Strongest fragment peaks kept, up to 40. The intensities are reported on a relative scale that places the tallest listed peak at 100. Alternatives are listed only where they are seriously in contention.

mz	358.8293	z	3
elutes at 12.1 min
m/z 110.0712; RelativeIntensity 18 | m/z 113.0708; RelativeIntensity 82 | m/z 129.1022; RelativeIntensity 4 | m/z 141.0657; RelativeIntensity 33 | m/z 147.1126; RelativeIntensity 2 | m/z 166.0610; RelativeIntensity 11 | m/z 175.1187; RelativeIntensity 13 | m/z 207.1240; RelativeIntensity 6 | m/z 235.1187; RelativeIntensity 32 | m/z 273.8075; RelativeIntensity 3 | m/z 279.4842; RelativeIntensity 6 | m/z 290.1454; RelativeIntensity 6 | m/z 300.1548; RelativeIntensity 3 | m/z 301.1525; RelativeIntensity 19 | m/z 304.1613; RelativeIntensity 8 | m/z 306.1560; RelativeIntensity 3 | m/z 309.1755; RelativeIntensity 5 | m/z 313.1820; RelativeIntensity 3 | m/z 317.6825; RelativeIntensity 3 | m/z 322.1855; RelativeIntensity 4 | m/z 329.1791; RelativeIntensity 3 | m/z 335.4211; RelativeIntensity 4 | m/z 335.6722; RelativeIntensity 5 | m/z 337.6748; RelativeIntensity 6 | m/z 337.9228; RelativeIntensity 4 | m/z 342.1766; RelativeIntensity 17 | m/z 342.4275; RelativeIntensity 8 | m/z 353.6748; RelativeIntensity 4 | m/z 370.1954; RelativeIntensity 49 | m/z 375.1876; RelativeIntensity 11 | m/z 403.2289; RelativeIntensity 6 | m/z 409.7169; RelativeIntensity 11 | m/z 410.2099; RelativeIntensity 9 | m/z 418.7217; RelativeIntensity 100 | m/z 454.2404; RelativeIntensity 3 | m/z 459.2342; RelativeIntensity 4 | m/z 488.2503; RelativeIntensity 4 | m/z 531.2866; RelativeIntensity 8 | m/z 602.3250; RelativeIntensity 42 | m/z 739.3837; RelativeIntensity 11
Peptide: S[Phospho]APHAQVER - very strong, 99%
Theoretical neutral mass: 1073.4655 Da; Precursor error: +0.5 ppm; Intensity explained: 63%; Cleavages seen: 8 of 8; Source protein: Succinylornithine transaminase/acetylornithine aminotransferase (aruC, O30508); Protein positions: 2-10; Residues whose order the peaks leave open: none
Fragment annotation: imm(H) 110.0712; b2-H3PO4+ 141.0657; y1+ 175.1187; PH-CO internal 207.1240; PH internal 235.1187; y7+++ 279.4842; y2+ 304.1613; APH internal 306.1560; y6++ 370.1954; y3+ 403.2289; y7-H2O++ 409.7169; y7-NH3++ 410.2099; y7++ 418.7217; y8++ 454.2404; y4+ 531.2866; y5+ 602.3250; y6+ 739.3837

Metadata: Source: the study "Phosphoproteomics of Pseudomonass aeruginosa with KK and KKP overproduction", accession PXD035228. This sample is of Pseudomonas aeruginosa PAO1 origin. Sample conditions: strain: PAO1; genotype: overexpression of pfkA-pfkB-pfpC (KKP) from pHERD20T; treatment: L-arabinose induction; medium: LB with ampicillin. Proteolysis: trypsin. The mass spectrometer used was Q Exactive HF, with HCD as the fragmentation method.